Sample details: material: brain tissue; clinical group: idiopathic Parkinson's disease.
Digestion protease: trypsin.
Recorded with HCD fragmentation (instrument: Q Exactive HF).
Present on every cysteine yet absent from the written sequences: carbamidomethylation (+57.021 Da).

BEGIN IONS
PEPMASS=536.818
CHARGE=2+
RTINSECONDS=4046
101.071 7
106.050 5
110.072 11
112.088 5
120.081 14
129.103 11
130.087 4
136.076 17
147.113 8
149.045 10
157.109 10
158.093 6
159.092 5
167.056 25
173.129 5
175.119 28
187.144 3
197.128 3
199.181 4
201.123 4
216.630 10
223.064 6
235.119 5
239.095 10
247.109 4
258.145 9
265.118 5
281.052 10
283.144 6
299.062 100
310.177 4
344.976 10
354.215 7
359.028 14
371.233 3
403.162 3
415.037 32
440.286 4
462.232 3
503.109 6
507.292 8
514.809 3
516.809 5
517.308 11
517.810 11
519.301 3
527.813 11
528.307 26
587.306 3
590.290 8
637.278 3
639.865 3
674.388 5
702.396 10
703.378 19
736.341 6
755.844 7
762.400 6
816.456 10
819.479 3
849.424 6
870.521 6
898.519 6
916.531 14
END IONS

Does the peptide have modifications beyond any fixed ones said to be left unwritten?
No, there is none to report.

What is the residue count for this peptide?
Residue count: 9.

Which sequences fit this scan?
RPFTSIPVR 99%

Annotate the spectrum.
175.119 → y1
819.479 → y7
916.531 → y8
702.396 → b6
898.519 → b8
157.109 → y1-H2O
158.093 → y1-NH3
354.215 → y3-NH3
870.521 → a8
527.813 → parent-H2O^2+
528.307 → parent-NH3^2+
112.088 → immonium R-NH3
120.081 → immonium F

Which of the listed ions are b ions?
b6 and b8.

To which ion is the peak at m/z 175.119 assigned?
The ion observed at m/z 175.119 is y1. It represents the last residue (R), charge 1+.